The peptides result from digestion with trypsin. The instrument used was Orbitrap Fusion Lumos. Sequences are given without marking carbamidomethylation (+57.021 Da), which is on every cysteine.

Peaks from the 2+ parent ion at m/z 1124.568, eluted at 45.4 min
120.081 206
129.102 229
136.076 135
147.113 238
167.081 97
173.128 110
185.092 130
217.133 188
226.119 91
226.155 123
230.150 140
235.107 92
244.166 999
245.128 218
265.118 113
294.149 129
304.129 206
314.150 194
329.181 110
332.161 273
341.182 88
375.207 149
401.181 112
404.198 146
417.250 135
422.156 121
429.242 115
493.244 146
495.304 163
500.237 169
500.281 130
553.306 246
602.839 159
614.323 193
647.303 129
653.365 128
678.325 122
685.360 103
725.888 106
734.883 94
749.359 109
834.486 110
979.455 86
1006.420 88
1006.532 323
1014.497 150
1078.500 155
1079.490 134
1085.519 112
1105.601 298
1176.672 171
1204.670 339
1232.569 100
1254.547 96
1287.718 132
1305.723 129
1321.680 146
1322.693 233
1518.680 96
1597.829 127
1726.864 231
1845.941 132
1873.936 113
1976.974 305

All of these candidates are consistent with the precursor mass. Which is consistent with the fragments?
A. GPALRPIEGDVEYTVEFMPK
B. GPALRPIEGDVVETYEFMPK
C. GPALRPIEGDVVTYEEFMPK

C, namely GPALRPIEGDVVTYEEFMPK. The b and y ion matches total 13 for A, 14 for B and 16 for C.

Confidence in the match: 99%
Assignments: 147.113: y1, 244.166: y2, 375.207: y3, 226.119: b3, 495.304: b5, 834.486: b8, 1006.532: b10, 1105.601: b11, 553.306: b11++, 1204.670: b12, 602.839: b12++, 1305.723: b13, 653.365: b13++, 1597.829: b15, 1726.864: b16, 1873.936: b17, 129.102: y1-H2O, 226.155: y2-H2O, 1287.718: b13-H2O, 725.888: b14-H2O++, 1176.672: a12, 1845.941: a17, 265.118: int(TY), 422.156: int(YEE), 120.081: imm(F), 136.076: imm(Y)